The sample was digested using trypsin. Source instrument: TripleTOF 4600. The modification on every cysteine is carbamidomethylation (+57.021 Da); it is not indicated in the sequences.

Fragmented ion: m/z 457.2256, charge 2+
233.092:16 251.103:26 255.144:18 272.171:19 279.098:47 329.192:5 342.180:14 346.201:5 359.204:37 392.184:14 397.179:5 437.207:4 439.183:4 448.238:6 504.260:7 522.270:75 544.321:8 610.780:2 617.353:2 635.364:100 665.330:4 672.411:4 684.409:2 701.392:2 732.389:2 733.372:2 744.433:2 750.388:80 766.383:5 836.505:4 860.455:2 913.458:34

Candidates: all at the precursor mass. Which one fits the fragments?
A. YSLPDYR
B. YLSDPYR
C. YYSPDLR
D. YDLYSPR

D, YDLYSPR.

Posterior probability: 0.99
Explained peaks:
y2 272.171
y3 359.204
y4 522.270
y5 635.364
y6 750.388
b2 279.098
b3 392.184
y2-NH3 255.144
y3-NH3 342.180
y4-H2O 504.260
y5-H2O 617.353
a2 251.103